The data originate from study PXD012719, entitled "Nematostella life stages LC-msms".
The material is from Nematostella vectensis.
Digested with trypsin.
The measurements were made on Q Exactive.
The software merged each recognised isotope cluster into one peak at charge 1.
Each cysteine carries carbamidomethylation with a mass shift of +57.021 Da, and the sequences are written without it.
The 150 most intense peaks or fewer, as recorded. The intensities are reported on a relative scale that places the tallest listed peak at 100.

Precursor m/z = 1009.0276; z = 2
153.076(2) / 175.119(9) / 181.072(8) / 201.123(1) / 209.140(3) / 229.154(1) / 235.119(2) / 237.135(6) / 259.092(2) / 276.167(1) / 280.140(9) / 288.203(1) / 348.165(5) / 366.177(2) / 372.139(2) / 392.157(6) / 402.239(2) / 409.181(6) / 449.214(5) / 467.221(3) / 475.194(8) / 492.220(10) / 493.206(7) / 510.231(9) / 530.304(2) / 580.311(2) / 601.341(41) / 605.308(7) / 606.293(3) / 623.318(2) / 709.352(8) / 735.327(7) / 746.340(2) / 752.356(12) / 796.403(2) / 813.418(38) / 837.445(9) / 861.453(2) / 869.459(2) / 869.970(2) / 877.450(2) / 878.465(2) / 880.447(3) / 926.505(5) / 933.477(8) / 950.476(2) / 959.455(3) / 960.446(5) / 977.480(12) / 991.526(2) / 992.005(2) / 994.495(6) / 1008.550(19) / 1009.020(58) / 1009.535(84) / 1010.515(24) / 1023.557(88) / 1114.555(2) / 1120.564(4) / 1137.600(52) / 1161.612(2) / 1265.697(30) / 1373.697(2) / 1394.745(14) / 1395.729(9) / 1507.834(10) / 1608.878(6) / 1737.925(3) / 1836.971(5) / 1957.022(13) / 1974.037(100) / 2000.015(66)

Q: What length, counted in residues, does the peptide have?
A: Length: 17 residues.

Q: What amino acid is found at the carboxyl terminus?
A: R, that is, arginine.

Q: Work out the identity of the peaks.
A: {"175.119": "y1", "288.203": "y2", "530.304": "y4", "601.341": "y5", "813.418": "y7", "926.505": "y8", "1023.557": "y9", "1137.600": "y10", "1265.697": "y11", "1394.745": "y12", "1507.834": "y13", "1608.878": "y14", "1737.925": "y15", "869.459": "y15^2+", "1836.971": "y16", "181.072": "b1", "280.140": "b2", "409.181": "b3", "510.231": "b4", "623.318": "b5", "752.356": "b6", "880.447": "b7", "994.495": "b8", "796.403": "y7-NH3", "1120.564": "y10-NH3", "492.220": "b4-H2O", "605.308": "b5-H2O", "153.076": "a1", "1009.020": "parent^2+"}

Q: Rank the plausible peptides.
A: [Carbamyl]-HVETLEKNPLPDAQNIR (90%)

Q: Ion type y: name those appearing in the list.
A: y1, y2, y4, y5, y7, y8, y9, y10, y11, y12, y13, y14, y15 and y16.

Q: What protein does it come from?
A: Thypedin (NEMVEDRAFT_v1g238389, A7RHW3), residues 99 to 115.

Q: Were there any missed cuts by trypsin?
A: Missed after K7; count 1.